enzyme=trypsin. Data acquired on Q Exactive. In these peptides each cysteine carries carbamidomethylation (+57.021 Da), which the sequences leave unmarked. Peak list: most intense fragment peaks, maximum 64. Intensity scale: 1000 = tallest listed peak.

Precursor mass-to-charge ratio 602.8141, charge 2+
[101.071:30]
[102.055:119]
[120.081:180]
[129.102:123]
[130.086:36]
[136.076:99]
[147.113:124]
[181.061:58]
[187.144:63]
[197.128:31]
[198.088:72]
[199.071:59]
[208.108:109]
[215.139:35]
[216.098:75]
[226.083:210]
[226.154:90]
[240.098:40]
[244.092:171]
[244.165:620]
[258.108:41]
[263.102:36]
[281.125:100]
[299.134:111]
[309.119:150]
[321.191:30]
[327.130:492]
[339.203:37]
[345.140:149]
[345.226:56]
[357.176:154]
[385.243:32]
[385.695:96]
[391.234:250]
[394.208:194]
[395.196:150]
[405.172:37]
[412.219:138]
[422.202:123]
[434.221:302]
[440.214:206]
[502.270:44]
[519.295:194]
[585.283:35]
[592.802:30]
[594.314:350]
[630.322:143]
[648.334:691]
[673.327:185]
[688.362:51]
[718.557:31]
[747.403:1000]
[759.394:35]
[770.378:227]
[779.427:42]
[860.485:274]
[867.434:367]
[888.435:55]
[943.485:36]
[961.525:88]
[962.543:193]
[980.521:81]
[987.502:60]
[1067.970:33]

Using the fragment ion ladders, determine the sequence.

Precursor m/z = 602.8141, charge = 2+, neutral mass = 1203.614 Da.

y series, C-terminal residue first, counted from water plus a proton (19.018):
y1 147.113: +128.095 = K
y2 244.165: +97.052 = P
y3 391.234: +147.069 = F
y4 519.295: +128.061 = Q
y5 648.334: +129.039 = E
y6 747.403: +99.069 = V
y7 860.485: +113.082 = L/I
y8 961.525: +101.040 = T
Between the last y ion and the whole peptide (MH+): 243.10 = a gap (could be D + Q, or E + N, or G + W, in either order)

Reading the b ions from the N-terminus, with a proton (1.007) as the start:
b2 244.092: +243.085 = a gap (could be D + Q, or E + N, or G + W, in either order)
b3 345.140: +101.048 = T

What the steps support is (243.085 Da)TLVEQFPK; they leave the rest open. I and L are not distinguished.

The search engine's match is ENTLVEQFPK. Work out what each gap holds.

243.085 = EN (calculated 243.086)
Calculated mass 1203.614 Da; observed 1203.614 Da.

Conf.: almost certain, 99%
Interpreted peaks: 101.071 [immonium Q]; 102.055 [a1]; 120.081 [immonium F]; 129.102 [y1-18]; 130.086 [y1-17]; 147.113 [y1]; 187.144 [internal-TL-28]; 197.128 [internal-TL-18]; 215.139 [internal-TL]; 216.098 [a2]; 226.083 [b2-18]; 226.154 [y2-18]; 240.098 [internal-EQ-18]; 244.092 [b2]; 244.165 [y2]; 258.108 [internal-EQ]; 327.130 [b3-18]; 345.140 [b3]; 357.176 [internal-VEQ]; 391.234 [y3]; 440.214 [b4-18]; 502.270 [y4-17]; 519.295 [y4]; 630.322 [y5-18]; 648.334 [y5]; 747.403 [y6]; 860.485 [y7]; 961.525 [y8]